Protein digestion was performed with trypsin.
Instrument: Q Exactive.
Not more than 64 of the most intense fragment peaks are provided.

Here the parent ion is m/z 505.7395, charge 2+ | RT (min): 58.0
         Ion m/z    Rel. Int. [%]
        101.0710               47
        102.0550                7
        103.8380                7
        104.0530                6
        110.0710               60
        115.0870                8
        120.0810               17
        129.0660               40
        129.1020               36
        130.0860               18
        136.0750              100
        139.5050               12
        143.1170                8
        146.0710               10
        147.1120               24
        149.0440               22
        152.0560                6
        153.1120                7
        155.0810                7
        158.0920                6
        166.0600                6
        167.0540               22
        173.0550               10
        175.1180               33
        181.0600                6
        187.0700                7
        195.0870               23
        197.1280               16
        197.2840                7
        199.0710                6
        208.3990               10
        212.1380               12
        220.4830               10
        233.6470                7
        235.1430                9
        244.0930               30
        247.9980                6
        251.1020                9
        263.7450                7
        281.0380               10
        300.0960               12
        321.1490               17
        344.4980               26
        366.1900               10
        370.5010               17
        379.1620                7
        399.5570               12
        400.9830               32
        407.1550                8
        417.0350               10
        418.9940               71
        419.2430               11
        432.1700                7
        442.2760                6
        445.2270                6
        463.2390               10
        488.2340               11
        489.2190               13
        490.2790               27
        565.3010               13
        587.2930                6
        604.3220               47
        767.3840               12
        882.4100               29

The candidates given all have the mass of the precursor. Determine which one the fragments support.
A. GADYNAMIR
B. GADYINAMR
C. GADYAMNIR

A = GADYNAMIR. Matches among the b and y ions: 9 for A, 7 for B and 7 for C.

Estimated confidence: 0.99
Marked peaks: 101.0710 is a2 | 104.0530 is imm. M | 129.0660 is b2 | 136.0750 is imm. Y | 158.0920 is y1-NH3 | 175.1180 is y1 | 244.0930 is b3 | 379.1620 is a4 | 407.1550 is b4 | 419.2430 is y3 | 490.2790 is y4 | 587.2930 is y5-NH3 | 604.3220 is y5 | 767.3840 is y6 | 882.4100 is y7